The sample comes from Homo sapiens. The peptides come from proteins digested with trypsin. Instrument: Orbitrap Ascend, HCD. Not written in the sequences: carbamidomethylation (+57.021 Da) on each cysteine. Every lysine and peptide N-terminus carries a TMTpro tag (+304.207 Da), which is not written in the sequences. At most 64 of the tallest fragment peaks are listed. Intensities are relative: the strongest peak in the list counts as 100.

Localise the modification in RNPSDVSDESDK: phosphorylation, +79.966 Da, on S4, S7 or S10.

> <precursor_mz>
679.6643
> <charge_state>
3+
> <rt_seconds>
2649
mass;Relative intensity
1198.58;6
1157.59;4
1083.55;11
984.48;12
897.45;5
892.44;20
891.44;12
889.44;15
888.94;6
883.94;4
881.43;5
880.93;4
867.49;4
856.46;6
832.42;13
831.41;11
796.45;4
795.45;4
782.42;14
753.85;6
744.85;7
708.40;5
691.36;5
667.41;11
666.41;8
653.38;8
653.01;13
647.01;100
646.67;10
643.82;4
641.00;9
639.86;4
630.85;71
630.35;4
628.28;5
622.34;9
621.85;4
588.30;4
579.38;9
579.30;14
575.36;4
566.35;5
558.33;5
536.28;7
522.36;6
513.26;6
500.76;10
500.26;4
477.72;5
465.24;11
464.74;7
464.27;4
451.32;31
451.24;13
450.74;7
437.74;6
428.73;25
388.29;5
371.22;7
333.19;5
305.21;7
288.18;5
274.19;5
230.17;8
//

The site is S4, and the peptide is written RNPS[Phospho]DVSDESDK. The observation of y6 at 984.48, y7 at 1083.55 and y8 at 1198.58 is consistent with S4 and inconsistent with S7. Compatible with y4 at 782.42, y6 at 984.48 and y7 at 1083.55: S4. Not compatible: S10.

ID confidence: secure
Ions assigned: {"288.18": "b2 2+", "305.21": "whole tag", "371.22": "b4-H3PO4 2+", "428.73": "b5-H3PO4 2+", "451.32": "y1", "477.72": "b5 2+", "558.33": "b2-NH3", "566.35": "y2", "575.36": "b2", "579.30": "b8-H3PO4 2+", "628.28": "b8 2+", "643.82": "b9-H3PO4 2+", "647.01": "p-H3PO4 3+", "653.38": "y3", "744.85": "b11-H3PO4 2+", "782.42": "y4", "856.46": "b5-H3PO4", "897.45": "y5", "984.48": "y6", "1083.55": "y7", "1157.59": "b8-H3PO4", "1198.58": "y8"}